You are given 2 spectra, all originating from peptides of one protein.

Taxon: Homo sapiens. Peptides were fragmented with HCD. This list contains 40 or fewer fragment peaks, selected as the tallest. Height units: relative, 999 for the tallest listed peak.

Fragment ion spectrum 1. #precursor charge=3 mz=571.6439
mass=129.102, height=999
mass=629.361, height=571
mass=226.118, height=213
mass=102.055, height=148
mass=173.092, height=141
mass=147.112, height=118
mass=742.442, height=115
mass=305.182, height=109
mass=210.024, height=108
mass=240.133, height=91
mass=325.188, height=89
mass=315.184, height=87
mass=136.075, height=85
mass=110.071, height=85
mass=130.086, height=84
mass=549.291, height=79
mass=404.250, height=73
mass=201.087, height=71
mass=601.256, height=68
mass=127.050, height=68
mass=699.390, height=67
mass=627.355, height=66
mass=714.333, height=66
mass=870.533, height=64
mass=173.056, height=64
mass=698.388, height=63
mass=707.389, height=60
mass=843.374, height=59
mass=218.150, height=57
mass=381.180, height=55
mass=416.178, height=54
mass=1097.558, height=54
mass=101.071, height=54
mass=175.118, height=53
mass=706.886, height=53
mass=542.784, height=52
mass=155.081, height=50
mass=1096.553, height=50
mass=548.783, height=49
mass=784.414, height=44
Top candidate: GDKDGQLEKLPQVSAK
Conf.: very strong, 99%
Interpreted peaks:
101.071  imm Q
102.055  imm E
129.102  y1-H2O
130.086  y1-NH3
147.112  y1
173.056  b2
218.150  y2
305.182  y3
315.184  y6++
325.188  int. PQV
404.250  y4
416.178  b4
542.784  b10++
601.256  b6
629.361  y6
706.886  y13++
707.389  y13++ 13C
714.333  b7
742.442  y7
843.374  b8
870.533  y8

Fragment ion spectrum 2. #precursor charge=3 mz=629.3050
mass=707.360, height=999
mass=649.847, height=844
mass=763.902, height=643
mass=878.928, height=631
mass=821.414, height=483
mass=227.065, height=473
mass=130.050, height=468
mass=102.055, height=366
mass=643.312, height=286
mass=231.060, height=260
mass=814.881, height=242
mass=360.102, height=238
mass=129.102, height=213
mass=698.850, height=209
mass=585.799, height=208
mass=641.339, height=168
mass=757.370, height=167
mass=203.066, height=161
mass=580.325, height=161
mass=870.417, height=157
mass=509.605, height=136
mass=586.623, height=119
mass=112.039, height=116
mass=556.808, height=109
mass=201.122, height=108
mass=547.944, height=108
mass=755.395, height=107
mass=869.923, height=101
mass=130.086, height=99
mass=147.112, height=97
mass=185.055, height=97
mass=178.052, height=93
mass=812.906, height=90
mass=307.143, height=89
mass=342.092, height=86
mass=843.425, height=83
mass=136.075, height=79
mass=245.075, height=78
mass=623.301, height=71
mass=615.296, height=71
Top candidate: [Acetyl]-SDDIDWLRSHRGVC[Carbamidomethyl]K
Conf.: very strong, 99%
Interpreted peaks:
102.055  a1
129.102  y1-H2O
130.050  b1
130.086  y1-NH3
147.112  y1
203.066  int. DD-CO
227.065  b2-H2O
231.060  int. DD
245.075  b2
307.143  y2
342.092  b3-H2O
360.102  b3
509.605  y12+++
547.944  y13+++
556.808  y9++
623.301  precursor-H2O+++
641.339  y10-NH3++
649.847  y10++
698.850  y11-NH3++
707.360  y11++
755.395  y12-NH3++
763.902  y12++
812.906  y13-NH3++
821.414  y13++
843.425  y7
869.923  y14-H2O++
870.417  y14-NH3++
878.928  y14++

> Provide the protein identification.
A-kinase anchor protein 4 (AKAP4, Q5JQC9).

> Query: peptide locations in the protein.
SDDIDWLRSHRGVCK (11-25), GDKDGQLEKLPQVSAK (795-810).

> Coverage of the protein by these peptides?
Covered residues: 31/854 (4%).